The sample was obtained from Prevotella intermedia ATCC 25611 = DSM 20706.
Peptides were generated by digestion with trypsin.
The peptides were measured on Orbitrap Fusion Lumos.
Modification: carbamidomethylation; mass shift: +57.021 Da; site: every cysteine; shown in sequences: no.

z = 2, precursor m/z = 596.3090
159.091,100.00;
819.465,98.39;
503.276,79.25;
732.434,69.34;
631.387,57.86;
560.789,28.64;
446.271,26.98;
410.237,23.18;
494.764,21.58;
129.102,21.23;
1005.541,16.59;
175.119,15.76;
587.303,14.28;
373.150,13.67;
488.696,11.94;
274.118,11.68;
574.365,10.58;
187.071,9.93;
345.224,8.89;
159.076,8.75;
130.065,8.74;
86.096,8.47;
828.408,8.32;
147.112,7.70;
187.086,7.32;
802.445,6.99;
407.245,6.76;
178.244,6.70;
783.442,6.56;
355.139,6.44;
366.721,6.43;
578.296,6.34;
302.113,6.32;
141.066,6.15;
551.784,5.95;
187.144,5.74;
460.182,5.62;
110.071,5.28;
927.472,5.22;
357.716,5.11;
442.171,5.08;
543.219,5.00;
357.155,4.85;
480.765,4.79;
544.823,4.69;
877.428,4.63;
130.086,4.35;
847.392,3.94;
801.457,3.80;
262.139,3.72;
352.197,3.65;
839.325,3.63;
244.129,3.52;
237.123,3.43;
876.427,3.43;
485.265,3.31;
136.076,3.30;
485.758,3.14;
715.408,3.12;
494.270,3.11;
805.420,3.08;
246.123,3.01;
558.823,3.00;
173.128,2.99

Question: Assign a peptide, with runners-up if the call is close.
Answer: ADWSTGKTGIR
ID confidence: 99%
Also possible: none found

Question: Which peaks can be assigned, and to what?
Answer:
y1 175.119
y3 345.224
y4 446.271
y5 574.365
y6 631.387
y7 732.434
y7^2 366.721
y8 819.465
y8^2 410.237
y9 1005.541
y9^2 503.276
y10^2 560.789
b2 187.071
b3 373.150
b4 460.182
b8 847.392
y7-NH3 715.408
y7-H2O^2 357.716
y8-H2O 801.457
y8-NH3 802.445
y9-H2O^2 494.270
y9-NH3^2 494.764
y10-H2O^2 551.784
b3-H2O 355.139
b4-H2O 442.171
b5-H2O 543.219
a2 159.076
prec-H2O^2 587.303
internal-WS-CO 246.123
internal-WS 274.118
internal-DW 302.113
immonium L/I 86.096
immonium W 159.091

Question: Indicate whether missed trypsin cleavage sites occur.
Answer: Yes, 1; the enzyme did not cut after K7.